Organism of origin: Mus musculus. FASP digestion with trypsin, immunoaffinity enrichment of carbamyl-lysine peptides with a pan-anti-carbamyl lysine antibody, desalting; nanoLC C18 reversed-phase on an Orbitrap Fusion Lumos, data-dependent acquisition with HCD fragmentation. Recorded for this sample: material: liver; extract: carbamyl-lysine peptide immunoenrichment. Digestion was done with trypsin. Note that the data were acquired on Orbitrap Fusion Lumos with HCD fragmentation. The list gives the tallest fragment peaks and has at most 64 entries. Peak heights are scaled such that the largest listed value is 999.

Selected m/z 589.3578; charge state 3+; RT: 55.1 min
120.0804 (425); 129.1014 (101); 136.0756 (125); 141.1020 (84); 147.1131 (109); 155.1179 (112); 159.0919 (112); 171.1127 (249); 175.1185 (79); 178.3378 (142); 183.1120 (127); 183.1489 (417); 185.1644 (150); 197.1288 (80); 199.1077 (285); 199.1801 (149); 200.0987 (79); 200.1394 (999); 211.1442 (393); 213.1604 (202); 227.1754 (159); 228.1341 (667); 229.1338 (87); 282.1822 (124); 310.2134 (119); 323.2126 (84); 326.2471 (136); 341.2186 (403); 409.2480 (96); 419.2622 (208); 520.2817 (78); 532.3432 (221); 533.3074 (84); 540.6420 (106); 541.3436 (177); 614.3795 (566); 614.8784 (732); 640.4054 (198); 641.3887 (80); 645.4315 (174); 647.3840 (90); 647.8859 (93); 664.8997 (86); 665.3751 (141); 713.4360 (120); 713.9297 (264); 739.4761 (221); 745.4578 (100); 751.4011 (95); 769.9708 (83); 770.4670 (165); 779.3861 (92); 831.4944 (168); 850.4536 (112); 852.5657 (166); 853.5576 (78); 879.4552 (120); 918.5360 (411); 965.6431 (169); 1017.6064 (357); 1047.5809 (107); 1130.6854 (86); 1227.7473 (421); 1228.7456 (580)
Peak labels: 129.10 [y1-H2O] | 147.11 [y1] | 159.09 [immonium W] | 200.14 [a2] | 228.13 [b2] | 310.21 [PIV internal] | 323.21 [y5²⁺] | 341.22 [b3] | 419.26 [y3] | 532.34 [y4] | 614.38 [y10²⁺] | 614.88 [y10²⁺ M+1] | 645.43 [y5] | 664.90 [y11²⁺] | 713.44 [y12²⁺] | 769.97 [y13²⁺] | 831.49 [y6] | 918.54 [y7] | 1017.61 [y8] | 1130.69 [y9] | 1227.75 [y10] | 1228.75 [y10 M+1]
Best candidate: NLLPTPIVSWLISK(+57.02)K
P(correct): 75%
Next best: another sequence or form (prob. 25%)